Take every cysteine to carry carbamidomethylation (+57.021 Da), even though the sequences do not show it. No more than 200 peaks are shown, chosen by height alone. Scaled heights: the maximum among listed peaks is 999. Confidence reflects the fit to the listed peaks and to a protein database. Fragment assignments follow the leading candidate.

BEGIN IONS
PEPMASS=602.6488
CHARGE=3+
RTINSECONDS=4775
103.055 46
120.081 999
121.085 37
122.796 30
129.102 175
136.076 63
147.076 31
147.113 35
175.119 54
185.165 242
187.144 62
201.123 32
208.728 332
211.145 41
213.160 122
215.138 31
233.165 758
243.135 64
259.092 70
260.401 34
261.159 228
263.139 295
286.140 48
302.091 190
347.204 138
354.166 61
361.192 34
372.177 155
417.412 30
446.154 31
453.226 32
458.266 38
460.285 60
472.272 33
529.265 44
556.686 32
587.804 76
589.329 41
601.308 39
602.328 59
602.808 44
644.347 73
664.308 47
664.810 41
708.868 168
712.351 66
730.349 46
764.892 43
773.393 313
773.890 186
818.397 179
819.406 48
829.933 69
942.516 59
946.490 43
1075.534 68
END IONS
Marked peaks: 120.081 (imm. F), 121.085 (imm. F iso1), 175.119 (y1), 185.165 (internal LV-CO), 187.144 (internal IT-CO), 213.160 (internal LV), 215.138 (internal IT), 233.165 (a2), 243.135 (internal LE), 259.092 (internal EE), 261.159 (b2), 347.204 (y3), 354.166 (internal LEE-H2O), 372.177 (internal LEE), 460.285 (y4), 529.265 (y9-H2O²⁺), 587.804 (y10²⁺), 589.329 (y5), 644.347 (y11²⁺), 708.868 (y12²⁺), 773.393 (y13²⁺), 773.890 (y13²⁺ iso1), 818.397 (y7), 819.406 (y7 iso1), 829.933 (y14²⁺), 946.490 (y8), 1075.534 (y9)
Proposed sequence: FLEELVEKNDEITAR, 99%
Mods: none | Calculated mass: 1804.9207 Da | Intensity explained: 68% | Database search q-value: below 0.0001 | From protein: 5-methyltetrahydropteroyltriglutamate--homocysteine methyltransferase (BSQ49_09375, A0A3S6QQL4) | Measured neutral mass: 1804.925 Da

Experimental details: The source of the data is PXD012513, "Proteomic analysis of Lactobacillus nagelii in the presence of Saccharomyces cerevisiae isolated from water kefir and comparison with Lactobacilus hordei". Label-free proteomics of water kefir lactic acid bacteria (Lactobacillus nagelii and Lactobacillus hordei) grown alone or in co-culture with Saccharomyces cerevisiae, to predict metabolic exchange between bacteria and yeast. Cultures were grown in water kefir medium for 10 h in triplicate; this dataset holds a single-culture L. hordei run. Sample details: organism: Liquorilactobacillus hordei; strain: TMW 1.1822; material: whole culture cells; treatment: none (single culture); time: 10 hour; medium: water kefir medium. Cleavage enzyme: trypsin. Instrument and fragmentation method: Q Exactive HF, HCD.